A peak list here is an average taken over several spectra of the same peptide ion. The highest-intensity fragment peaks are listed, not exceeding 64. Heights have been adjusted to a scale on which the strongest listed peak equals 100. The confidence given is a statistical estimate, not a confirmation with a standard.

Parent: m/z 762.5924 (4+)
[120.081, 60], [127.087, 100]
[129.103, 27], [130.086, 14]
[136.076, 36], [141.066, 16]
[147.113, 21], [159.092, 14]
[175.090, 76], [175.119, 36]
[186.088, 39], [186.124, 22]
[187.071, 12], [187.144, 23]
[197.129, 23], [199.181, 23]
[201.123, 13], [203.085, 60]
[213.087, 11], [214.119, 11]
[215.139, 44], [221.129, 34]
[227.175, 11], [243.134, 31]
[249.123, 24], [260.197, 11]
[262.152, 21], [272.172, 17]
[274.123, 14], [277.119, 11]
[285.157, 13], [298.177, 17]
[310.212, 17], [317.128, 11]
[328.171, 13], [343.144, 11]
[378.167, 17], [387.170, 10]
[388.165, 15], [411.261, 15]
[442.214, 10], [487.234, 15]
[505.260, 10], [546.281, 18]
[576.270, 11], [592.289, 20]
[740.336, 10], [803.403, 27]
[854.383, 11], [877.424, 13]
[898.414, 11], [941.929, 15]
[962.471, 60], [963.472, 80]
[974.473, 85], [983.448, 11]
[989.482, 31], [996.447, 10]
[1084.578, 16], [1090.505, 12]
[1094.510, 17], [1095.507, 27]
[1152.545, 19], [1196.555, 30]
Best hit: AMANVGEMTLM(+15.99)SHFAEAEHPDGISGAMAR
How sure: possible
Not ruled out: AMANVGEM(+15.99)TLMSHFAEAEHPDGISGAMAR, possible
Too few site-determining ions to place the modification firmly.
Taxon: Escherichia coli
Labelled peaks (best match):
175.119 → y1
505.260 → y5
592.289 → y6
877.424 → y9
974.473 → y10
898.414 → y17^2
941.929 → y18^2
854.383 → y24^3
203.085 → b2
274.123 → b3
388.165 → b4
487.234 → b5
1094.510 → y11-NH3
175.090 → a2
285.157 → internal-ANV
317.128 → internal-MAN
120.081 → imm. F

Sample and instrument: Species sampled: Escherichia coli. Fragmentation method: HCD.